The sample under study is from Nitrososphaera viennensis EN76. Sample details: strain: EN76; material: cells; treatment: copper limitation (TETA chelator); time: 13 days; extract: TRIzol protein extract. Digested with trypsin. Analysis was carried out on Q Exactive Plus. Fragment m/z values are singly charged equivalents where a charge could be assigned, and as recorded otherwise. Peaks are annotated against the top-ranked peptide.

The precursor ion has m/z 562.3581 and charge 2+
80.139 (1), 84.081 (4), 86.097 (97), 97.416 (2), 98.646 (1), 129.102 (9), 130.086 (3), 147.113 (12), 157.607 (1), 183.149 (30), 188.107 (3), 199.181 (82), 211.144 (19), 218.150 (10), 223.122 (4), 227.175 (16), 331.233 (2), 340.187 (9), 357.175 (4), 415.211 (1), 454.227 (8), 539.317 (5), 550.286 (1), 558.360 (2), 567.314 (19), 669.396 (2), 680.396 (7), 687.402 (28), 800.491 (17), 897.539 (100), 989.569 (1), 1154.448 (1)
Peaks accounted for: 84.081 = immonium K-NH3; 86.097 = immonium L/I; 129.102 = y1-H2O; 130.086 = y1-NH3; 147.113 = y1; 183.149 = int(IP-CO); 199.181 = a2; 211.144 = int(IP); 218.150 = y2; 227.175 = b2; 331.233 = y3; 340.187 = int(PLE); 357.175 = int(LEN); 454.227 = int(PLEN); 558.360 = y5; 567.314 = int(PLENI); 669.396 = y6-H2O; 680.396 = b6; 687.402 = y6; 800.491 = y7; 897.539 = y8
Proposed peptide: IIPLENIIAK
Confidence in the match: high, 99%
Modifications: none; Molecular formula: C53H94N12O14; Theoretical neutral mass: 1122.7012 Da; Error: +0.4 ppm; Explained intensity: 95%; Protein: 3-dehydroquinate synthase (aroB, A0A060HMI7); Precursor neutral mass: 1122.702 Da